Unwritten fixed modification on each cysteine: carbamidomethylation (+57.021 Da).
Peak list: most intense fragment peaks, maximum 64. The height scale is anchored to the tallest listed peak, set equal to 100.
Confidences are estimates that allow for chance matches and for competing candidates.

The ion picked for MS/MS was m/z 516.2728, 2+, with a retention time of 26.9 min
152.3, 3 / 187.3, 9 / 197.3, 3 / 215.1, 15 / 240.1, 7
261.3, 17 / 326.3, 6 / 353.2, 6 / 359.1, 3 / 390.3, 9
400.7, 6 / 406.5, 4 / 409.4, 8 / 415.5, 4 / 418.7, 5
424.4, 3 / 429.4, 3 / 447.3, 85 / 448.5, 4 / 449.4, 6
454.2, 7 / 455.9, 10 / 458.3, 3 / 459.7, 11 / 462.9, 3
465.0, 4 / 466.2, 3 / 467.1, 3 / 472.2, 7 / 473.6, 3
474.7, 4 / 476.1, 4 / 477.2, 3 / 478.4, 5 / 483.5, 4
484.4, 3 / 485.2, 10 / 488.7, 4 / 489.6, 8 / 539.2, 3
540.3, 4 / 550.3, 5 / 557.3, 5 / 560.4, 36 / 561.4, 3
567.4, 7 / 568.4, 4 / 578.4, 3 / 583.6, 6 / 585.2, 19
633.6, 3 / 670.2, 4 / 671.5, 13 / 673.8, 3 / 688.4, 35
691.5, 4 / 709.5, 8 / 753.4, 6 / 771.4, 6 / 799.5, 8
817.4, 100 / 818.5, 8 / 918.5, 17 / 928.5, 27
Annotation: y3 +GGK 261.3, y4 +E 390.3, y5 +G 447.3, y6 +L 560.4, y7 +Q 688.4, y8 +E 817.4, y8 2+ 409.4, y9 +T 918.5, y9 2+ 459.7, b2 +LT 215.1, b4 +EQ 472.2, b5 +L 585.2, b7 +GE 771.4, y7-NH3 671.5, y8-H2O 799.5, b3-H2O 326.3, b4-H2O 454.2, b5-H2O 567.4, b7-H2O 753.4, a2 or y2-NH3 187.3, y6 isotope 561.4, y8 isotope 818.5
Proposed peptides: {"LTEQLGEGGK": 0.99}
Mods: none
Calculated monoisotopic mass: 1030.5295 Da
Error: +1.5 ppm
From protein: Myosin-6 (Myh6, Q02566)
Observed mass: 1030.531 Da
Peptide ends: one end was not made by the enzyme
Residues the ladder does not order: G8-K10

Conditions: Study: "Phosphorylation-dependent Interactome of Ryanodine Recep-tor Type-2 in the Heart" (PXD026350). The sample comes from Mus musculus. The study maps proteins that bind the cardiac ryanodine receptor RyR2 in mouse ventricles and asks how phosphorylation at serine 2814 changes these interactions. Wild-type ventricular lysates were pulled down with anti-RyR2 antibody, IgG isotype control or beads only. Parallel anti-RyR2 pull-downs were done from wild-type, S2814A (non-phosphorylatable) and S2814D (phosphomimetic) knock-in mice. Digest: trypsin. The measurements used LTQ Orbitrap Discovery as the mass spectrometer and CID for fragmentation. Fragments were measured at unit resolution, so match them within 0.5 m/z.